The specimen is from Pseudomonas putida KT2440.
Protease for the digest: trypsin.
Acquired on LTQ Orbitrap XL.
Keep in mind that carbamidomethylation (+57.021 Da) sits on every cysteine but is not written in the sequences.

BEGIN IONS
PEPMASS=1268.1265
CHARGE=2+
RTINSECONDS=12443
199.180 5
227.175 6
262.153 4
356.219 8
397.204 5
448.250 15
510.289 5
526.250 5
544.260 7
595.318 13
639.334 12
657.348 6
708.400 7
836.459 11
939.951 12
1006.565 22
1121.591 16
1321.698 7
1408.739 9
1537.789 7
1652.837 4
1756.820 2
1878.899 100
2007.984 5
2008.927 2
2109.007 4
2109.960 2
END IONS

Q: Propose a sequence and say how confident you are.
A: IIEATEPEDESSLDGLQLFSVSR, almost certain, 99%

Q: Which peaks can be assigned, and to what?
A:
mz,ion
262.15,y2
448.25,y4
595.32,y5
708.40,y6
836.46,y7
1006.57,y9
1121.59,y10
1321.70,y12
1408.74,y13
1537.79,y14
1652.84,y15
1878.90,y17
939.95,y17++
2007.98,y18
2109.01,y19
227.18,b2
356.22,b3
657.35,b6
510.29,b5-H2O
639.33,b6-H2O
199.18,a2

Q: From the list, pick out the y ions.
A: y2, y4, y5, y6, y7, y9, y10, y12, y13, y14, y15, y17, y18 and y19.

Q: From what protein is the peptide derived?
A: Succinylglutamate desuccinylase (astE, Q88EI7), residues 240 to 262.

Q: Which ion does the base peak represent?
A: The annotation at m/z 1878.899 is y17, which stands for the last 17 residues (PEDESSLDGLQLFSVSR), charge 1+.

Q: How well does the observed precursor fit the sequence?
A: The error is -0.1 ppm relative to the theoretical m/z of 1268.1267.